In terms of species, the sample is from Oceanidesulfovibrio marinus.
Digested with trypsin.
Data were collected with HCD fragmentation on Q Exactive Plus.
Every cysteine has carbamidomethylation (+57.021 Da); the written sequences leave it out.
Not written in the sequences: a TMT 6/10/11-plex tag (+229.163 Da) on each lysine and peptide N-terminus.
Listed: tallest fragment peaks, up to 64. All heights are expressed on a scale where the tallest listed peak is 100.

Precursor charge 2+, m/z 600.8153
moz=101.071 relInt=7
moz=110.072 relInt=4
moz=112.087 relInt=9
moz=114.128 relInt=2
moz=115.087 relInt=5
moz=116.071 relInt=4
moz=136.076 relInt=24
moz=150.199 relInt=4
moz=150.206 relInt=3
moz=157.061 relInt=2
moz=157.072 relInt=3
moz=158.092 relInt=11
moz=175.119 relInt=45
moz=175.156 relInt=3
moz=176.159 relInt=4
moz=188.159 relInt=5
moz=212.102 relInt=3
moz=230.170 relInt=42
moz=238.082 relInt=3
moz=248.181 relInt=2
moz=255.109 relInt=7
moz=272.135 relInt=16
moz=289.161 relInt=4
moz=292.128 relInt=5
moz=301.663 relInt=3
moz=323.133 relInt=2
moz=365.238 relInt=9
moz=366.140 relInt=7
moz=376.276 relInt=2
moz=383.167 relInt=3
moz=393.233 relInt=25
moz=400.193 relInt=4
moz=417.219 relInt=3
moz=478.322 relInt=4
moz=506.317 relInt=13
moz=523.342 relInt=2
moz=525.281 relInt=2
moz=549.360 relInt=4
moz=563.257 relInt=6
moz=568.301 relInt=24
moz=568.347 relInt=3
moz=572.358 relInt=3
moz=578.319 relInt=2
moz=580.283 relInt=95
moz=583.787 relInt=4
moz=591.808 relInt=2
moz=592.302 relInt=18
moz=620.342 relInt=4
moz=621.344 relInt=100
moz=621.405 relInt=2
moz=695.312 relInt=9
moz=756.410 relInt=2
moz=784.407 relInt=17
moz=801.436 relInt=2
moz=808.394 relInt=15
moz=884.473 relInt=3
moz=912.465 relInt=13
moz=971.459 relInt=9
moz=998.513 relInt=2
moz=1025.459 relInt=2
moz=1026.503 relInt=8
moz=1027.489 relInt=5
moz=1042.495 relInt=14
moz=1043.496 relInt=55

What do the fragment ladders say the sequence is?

Precursor m/z = 600.8153, charge = 2+, neutral mass = 1199.616 Da.

Take water plus a proton (19.018) as the start and read the y series from the C-terminus:
y1 175.119: +156.101 = R
y2 289.161: +114.042 = N
y3 417.219: +128.058 = Q
y4 580.283: +163.064 = Y
y5 695.312: +115.029 = D
y6 808.394: +113.082 = L/I
Between the last y ion and the whole peptide (MH+): 392.23 = Y with the terminal +229.16

Starting from a proton (1.007), the b series reads from the N-terminus:
b1 393.233: +392.226 = Y with the terminal +229.16
b2 506.317: +113.084 = L/I
b3 621.344: +115.027 = D
b4 784.407: +163.063 = Y
b5 912.465: +128.058 = Q
b6 1026.503: +114.038 = N
From the final b ion to the whole peptide (MH+ minus water): 156.11 = R

With a calculated mass of 1199.614 Da, YLDYQNR is the matched peptide. The mass differences alone cannot distinguish L from I.

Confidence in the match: high
Fragment matches:
175.119: y1
289.161: y2
417.219: y3
580.283: y4
695.312: y5
808.394: y6
393.233: b1
506.317: b2
621.344: b3
784.407: b4
912.465: b5
1026.503: b6
158.092: y1-NH3
272.135: y2-NH3
400.193: y3-NH3
563.257: y4-NH3
365.238: a1
478.322: a2
756.410: a4
884.473: a5
998.513: a6
591.808: precursor-H2O^2
592.302: precursor-NH3^2
292.128: internal YQ
101.071: imm Q
112.087: imm R-NH3
136.076: imm Y
230.170: tag ion